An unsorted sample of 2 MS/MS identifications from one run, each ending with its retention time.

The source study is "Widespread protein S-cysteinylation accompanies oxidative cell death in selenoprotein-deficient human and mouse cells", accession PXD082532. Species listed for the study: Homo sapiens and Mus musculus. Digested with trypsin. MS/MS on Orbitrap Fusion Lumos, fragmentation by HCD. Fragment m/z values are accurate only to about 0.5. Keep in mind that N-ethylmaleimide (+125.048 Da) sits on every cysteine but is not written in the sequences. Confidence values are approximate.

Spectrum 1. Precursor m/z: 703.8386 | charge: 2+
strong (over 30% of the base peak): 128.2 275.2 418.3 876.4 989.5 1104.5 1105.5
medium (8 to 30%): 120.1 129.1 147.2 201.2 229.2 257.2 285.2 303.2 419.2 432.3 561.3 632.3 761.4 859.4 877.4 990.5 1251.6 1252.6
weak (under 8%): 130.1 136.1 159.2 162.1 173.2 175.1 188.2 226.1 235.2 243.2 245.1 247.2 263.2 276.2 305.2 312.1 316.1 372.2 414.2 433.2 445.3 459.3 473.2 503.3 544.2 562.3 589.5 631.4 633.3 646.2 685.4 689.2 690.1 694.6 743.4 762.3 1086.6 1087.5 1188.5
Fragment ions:
- 120.1: imm. F
- 128.2: a1
- 147.2: y1
- 229.2: y2-NH3
- 275.2: a2
- 285.2: b2-H2O or y3-H2O
- 303.2: b2 or y3
- 414.2: y4-H2O
- 418.3: b3
- 419.2: b3 M+1
- 432.3: y4
- 433.2: y4 M+1
- 503.3: a4
- 561.3: y5
- 562.3: y5 M+1
- 632.3: y6
- 633.3: y6 M+1
- 646.2: b5
- 743.4: y7-H2O
- 761.4: y7
- 762.3: y7 M+1
- 859.4: y8-NH3
- 876.4: y8
- 877.4: y8 M+1
- 989.5: y9
- 990.5: y9 M+1
- 1104.5: y10
- 1105.5: y10 M+1
- 1251.6: y11
- 1252.6: y11 M+1
Best hit: (+42.01)-IFDIDEAEEGVK
Assignment confidence: strong
Close rivals: none in contention
tR = 96.5 min

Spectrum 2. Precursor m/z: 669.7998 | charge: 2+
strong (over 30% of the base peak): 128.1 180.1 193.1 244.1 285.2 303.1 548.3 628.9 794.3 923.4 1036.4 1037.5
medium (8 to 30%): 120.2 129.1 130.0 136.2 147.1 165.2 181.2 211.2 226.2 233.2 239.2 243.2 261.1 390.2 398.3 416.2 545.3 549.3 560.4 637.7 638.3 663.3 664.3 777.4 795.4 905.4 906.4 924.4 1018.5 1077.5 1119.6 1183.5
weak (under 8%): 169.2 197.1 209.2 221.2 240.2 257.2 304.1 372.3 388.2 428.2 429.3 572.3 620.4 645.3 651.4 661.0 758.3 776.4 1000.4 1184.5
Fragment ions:
- 128.1: a1
- 147.1: y1
- 243.2: y2-H2O
- 244.1: y2-NH3
- 261.1: y2
- 285.2: b2-H2O
- 303.1: b2
- 372.3: y3-H2O
- 388.2: a3
- 390.2: y3
- 398.3: b3-H2O
- 416.2: b3
- 545.3: b4
- 548.3: y5
- 549.3: y5 M+1
- 645.3: y6-H2O
- 661.0: precursor-H2O^2
- 663.3: y6
- 664.3: y6 M+1
- 776.4: y7-H2O
- 777.4: y7-NH3
- 794.3: y7
- 795.4: y7 M+1
- 905.4: y8-H2O
- 923.4: y8
- 924.4: y8 M+1
- 1018.5: y9-H2O
- 1036.4: y9
- 1037.5: y9 M+1
- 1183.5: y10
- 1184.5: y10 M+1
Best hit: (+42.01)-LM(+15.99)IEMDGTENK
Assignment confidence: strong
Close rivals: none in contention
tR = 58.9 min